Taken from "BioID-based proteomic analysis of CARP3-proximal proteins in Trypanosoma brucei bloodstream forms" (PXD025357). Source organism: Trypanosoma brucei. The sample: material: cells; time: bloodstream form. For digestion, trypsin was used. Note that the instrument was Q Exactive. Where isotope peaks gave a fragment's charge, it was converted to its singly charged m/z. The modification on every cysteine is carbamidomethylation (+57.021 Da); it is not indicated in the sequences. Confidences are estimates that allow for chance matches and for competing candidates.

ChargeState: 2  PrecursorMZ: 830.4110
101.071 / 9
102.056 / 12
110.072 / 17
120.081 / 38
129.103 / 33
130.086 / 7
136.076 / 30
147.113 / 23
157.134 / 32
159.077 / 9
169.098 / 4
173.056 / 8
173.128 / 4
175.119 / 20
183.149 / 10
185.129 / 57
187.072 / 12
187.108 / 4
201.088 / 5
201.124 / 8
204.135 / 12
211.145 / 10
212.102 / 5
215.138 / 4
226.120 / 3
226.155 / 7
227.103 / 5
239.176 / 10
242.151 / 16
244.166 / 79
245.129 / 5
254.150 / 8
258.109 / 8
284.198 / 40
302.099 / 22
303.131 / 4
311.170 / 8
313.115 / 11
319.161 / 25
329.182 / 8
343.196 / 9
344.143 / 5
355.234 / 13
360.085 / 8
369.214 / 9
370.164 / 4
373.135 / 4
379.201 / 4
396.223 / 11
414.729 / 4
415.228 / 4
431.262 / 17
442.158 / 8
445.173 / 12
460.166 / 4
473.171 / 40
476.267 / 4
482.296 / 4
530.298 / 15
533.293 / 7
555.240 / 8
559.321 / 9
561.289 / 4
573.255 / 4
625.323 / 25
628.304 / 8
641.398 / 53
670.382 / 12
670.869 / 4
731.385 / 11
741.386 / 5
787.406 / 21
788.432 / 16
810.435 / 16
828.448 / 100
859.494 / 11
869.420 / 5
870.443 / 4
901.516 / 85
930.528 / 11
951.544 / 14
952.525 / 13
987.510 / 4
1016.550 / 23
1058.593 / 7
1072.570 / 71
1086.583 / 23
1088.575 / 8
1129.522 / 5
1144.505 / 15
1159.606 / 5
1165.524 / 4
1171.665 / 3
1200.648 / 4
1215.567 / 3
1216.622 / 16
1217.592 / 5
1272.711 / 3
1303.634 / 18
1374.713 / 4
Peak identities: 147.11: y1 +K | 1088.58: y10 | 1159.61: y11 +A | 1216.62: y12 +G | 1374.71: y14 +GT | 173.06: b2 +DG | 129.10: y1-18 | 130.09: y1-17 | 415.23: y4-17 | 741.39: y7-18 | 870.44: y8-18 | 101.07: imm. Q | 102.06: imm. E
Sequences that fit: {"DGLGTGALSEAQQEGVK": 0.90}
Elemental formula: C68H114N20O28; Error: -2.2 ppm; Share of listed intensity explained: 9%; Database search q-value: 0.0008